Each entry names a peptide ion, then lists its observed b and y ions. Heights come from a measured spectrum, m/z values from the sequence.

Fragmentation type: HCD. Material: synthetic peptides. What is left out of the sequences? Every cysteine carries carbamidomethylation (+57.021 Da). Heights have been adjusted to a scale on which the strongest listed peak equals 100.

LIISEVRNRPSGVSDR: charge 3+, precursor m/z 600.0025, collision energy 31
175.119 ... 97 "y(1)" | 227.175 ... 44 "b(2)"
437.230 ... 3 "y(8)^2" | 476.246 ... 3 "y(4)"
494.252 ... 9 "y(9)^2" | 533.268 ... 6 "y(5)"
541.327 ... 41 "b(9)^2" | 572.302 ... 3 "y(10)^2"
621.837 ... 3 "y(11)^2" | 717.353 ... 34 "y(7)"
729.874 ... 3 "y(13)^2" | 754.931 ... 6 "b(14)^2"
786.416 ... 9 "y(14)^2" | 812.444 ... 100 "b(15)^2"

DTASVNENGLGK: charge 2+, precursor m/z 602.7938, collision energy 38
147.113 ... 26 "y(1)" | 204.134 ... 72 "y(2)"
217.082 ... 88 "b(2)" | 288.119 ... 16 "b(3)"
317.218 ... 21 "y(3)" | 374.240 ... 65 "y(4)"
375.151 ... 21 "b(4)" | 488.283 ... 58 "y(5)"
617.325 ... 33 "y(6)" | 731.368 ... 100 "y(7)"
830.437 ... 40 "y(8)" | 917.469 ... 47 "y(9)"
988.506 ... 23 "y(10)"

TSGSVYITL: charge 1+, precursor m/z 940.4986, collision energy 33
189.087 ... 23 "b(2)" | 233.150 ... 92 "y(2)"
246.108 ... 21 "b(3)" | 333.140 ... 65 "b(4)"
432.209 ... 94 "b(5)" | 595.272 ... 100 "b(6)"
708.356 ... 38 "b(7)"

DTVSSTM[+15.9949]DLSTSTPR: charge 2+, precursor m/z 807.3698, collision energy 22
217.082 ... 18 "b(2)" | 272.172 ... 67 "y(2)"
316.150 ... 26 "b(3)" | 373.219 ... 44 "y(3)"
403.182 ... 37 "b(4)" | 460.251 ... 31 "y(4)"
561.299 ... 33 "y(5)" | 562.766 ... 5 "y(10)^2"
606.282 ... 7 "y(11)^2" | 648.331 ... 61 "y(6)"
649.798 ... 80 "y(12)^2" | 699.332 ... 65 "y(13)^2"
738.297 ... 10 "b(7)" | 761.415 ... 14 "y(7)"
853.324 ... 11 "b(8)" | 876.442 ... 31 "y(8)"
966.408 ... 26 "b(9)" | 1023.478 ... 42 "y(9)"
1053.440 ... 10 "b(10)" | 1124.525 ... 46 "y(10)"
1154.488 ... 4 "b(11)" | 1211.557 ... 64 "y(11)"
1241.520 ... 9 "b(12)" | 1298.589 ... 100 "y(12)"
1342.568 ... 7 "b(13)"

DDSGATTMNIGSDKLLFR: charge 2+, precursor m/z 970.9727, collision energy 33
175.119 ... 13 "y(1)" | 231.061 ... 8 "b(2)"
318.093 ... 4 "b(3)" | 322.187 ... 14 "y(2)"
375.115 ... 11 "b(4)" | 435.271 ... 17 "y(3)"
446.152 ... 20 "b(5)" | 524.811 ... 1 "y(9)^2"
547.199 ... 9 "b(6)" | 548.355 ... 11 "y(4)"
581.833 ... 4 "y(10)^2" | 647.353 ... 6 "y(11)^2"
648.247 ... 6 "b(7)" | 676.450 ... 36 "y(5)"
697.877 ... 11 "y(12)^2" | 748.401 ... 13 "y(13)^2"
779.288 ... 4 "b(8)" | 783.919 ... 2 "y(14)^2"
791.477 ... 7 "y(6)" | 812.430 ... 6 "y(15)^2"
855.946 ... 12 "y(16)^2" | 878.509 ... 12 "y(7)"
893.331 ... 4 "b(9)" | 913.459 ... 1 "y(17)^2"
935.531 ... 100 "y(8)" | 1006.415 ... 6 "b(10)"
1048.615 ... 32 "y(9)" | 1162.658 ... 54 "y(10)"
1293.698 ... 35 "y(11)" | 1394.746 ... 26 "y(12)"
1495.794 ... 15 "y(13)"

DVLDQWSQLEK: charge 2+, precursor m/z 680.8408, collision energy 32
147.113 ... 19 "y(1)" | 215.103 ... 84 "b(2)"
276.155 ... 14 "y(2)" | 328.187 ... 10 "b(3)"
389.239 ... 22 "y(3)" | 443.214 ... 9 "b(4)"
517.298 ... 15 "y(4)" | 571.272 ... 4 "b(5)"
604.330 ... 65 "y(5)" | 757.352 ... 8 "b(6)"
790.409 ... 83 "y(6)" | 918.468 ... 42 "y(7)"
1033.495 ... 100 "y(8)" | 1146.579 ... 55 "y(9)"